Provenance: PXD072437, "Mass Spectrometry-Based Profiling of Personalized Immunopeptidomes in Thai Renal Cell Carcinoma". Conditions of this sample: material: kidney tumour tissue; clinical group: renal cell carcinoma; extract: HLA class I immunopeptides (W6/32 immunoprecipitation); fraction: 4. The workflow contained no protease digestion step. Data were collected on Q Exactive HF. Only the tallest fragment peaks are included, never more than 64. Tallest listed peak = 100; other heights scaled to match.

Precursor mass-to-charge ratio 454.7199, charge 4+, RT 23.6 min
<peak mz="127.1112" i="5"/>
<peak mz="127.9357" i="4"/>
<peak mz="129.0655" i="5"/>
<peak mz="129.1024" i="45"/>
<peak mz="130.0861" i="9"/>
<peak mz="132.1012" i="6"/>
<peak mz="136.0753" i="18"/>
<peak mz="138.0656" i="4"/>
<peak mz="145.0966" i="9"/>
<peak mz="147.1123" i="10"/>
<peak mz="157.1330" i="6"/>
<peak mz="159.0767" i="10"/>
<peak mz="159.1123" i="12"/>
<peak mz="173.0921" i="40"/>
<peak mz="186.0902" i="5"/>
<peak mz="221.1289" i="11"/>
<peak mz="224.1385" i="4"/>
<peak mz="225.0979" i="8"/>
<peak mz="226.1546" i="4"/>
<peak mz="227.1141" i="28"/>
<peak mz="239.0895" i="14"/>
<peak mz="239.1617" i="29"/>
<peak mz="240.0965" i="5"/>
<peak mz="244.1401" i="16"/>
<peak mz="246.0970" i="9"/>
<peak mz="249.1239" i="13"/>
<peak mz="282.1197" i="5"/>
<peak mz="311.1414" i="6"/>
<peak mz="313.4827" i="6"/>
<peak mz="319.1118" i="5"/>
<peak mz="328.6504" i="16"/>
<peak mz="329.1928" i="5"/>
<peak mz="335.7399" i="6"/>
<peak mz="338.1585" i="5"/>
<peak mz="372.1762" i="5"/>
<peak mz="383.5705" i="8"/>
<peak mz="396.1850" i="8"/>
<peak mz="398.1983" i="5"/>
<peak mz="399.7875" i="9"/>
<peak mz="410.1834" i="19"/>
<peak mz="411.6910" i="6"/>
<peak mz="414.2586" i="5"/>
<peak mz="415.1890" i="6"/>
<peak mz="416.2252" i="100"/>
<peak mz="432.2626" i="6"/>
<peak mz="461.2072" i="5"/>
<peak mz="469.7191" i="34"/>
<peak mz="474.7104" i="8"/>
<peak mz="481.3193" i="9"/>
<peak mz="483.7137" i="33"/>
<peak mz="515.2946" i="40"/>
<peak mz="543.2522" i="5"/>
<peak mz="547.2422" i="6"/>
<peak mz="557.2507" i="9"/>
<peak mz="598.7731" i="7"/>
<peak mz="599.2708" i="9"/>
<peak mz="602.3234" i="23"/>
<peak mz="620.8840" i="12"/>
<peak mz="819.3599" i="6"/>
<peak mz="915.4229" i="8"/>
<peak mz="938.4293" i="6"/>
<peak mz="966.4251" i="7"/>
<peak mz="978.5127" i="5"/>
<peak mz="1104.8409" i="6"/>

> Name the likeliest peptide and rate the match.
GSHSMRYFFTSVSRPG (prob. 99%)

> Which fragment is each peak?
- Imm-Y, 136.0753
- y2, 173.0921
- int FT-CO, 221.1289
- int SH, 225.0979
- int SR, 244.1401
- int FT, 249.1239
- b3, 282.1197
- int YF, 311.1414
- b6++, 328.6504
- y3, 329.1928
- b7++, 410.1834
- y4, 416.2252
- b8-H2O++, 474.7104
- b8++, 483.7137
- y5, 515.2946
- b9++, 557.2507
- b10-H2O++, 598.7731
- b10-H2O++ iso1, 599.2708
- y6, 602.3234
- b7, 819.3599
- a8, 938.4293
- b8, 966.4251

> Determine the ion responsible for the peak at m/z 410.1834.
The signal at m/z 410.1834 corresponds to b7++, namely the first 7 residues (GSHSMRY), charge 2+.

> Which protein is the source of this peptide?
HLA class I histocompatibility antigen, A alpha chain (HLA-A, P04439), residues 25 to 40.